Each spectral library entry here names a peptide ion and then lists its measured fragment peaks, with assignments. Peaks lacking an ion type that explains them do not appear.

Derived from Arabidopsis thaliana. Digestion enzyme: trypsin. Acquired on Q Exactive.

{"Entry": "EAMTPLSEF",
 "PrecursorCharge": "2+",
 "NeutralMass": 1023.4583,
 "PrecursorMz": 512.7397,
 "masses": [120.082, 166.087, 171.113, 173.093, 183.077, 183.150, 189.088, 199.072, 199.108, 201.088, 201.124, 205.101, 211.145, 215.086, 217.083, 233.096, 277.120, 280.167, 294.181, 298.176, 312.193, 314.118, 332.129, 364.149, 382.166, 399.226, 415.168, 427.222, 433.178, 530.227, 592.298],
 "heights": [100, 75, 3, 7, 6, 22, 17, 9, 2, 16, 5, 7, 19, 5, 25, 8, 30, 16, 2, 10, 3, 16, 7, 2, 2, 6, 15, 8, 8, 2, 6],
 "annotation": ["imm F", "y1", "internal-TP-CO", "a2", "b2-H2O", "internal-PL-CO", "internal-SE-CO", "internal-SE-H2O", "internal-TP", "b2", "internal-LS", "internal-MT-CO", "internal-PL", "internal-MT-H2O", "internal-SE", "internal-MT", "y2-H2O", "internal-PLS-H2O", "internal-TPL-H2O", "internal-PLS", "internal-TPL", "b3-H2O", "b3", "y3-H2O", "y3", "internal-TPLS", "b4-H2O", "internal-PLSE", "b4", "b5", "y5"]}
Est. probability: 99%